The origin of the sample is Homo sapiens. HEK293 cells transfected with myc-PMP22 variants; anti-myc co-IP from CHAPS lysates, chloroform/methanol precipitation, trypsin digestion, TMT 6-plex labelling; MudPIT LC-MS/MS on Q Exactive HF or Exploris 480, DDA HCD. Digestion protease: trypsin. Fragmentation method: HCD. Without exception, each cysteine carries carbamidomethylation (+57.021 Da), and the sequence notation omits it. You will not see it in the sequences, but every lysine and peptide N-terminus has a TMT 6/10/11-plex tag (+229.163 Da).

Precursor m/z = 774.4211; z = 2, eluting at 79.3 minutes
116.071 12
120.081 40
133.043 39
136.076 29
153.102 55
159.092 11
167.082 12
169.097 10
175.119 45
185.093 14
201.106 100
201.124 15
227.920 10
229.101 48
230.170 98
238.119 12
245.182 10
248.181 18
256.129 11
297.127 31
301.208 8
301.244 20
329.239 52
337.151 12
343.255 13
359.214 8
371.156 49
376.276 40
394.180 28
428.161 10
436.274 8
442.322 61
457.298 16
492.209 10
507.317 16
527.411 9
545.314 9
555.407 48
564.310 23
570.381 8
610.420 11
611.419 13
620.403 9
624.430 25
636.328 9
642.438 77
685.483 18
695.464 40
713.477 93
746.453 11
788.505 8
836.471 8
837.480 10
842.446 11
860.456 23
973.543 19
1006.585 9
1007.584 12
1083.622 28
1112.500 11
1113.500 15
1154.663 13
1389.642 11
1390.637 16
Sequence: VIISAPSADAPMF
Assignment confidence: 0.99
PTMs: only the fixed ones
Monoisotopic mass: 1546.8268 Da
Explained intensity: 48%
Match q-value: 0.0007
Organism: Homo sapiens
Neutral mass: 1546.828 Da
Order not fixed by the main ion series: P6-D9, M12-F13
Assigned peaks: 297.127 [y2], 394.180 [y3], 329.239 [b1], 442.322 [b2], 555.407 [b3], 642.438 [b4], 713.477 [b5], 1083.622 [b9], 1154.663 [b10], 624.430 [b4-H2O], 695.464 [b5-H2O], 301.244 [a1], 527.411 [a3], 685.483 [a5], 238.119 [int. SAP-H2O], 256.129 [int. SAP], 371.156 [int. PSAD], 120.081 [Imm-F], 230.170 [tag ion]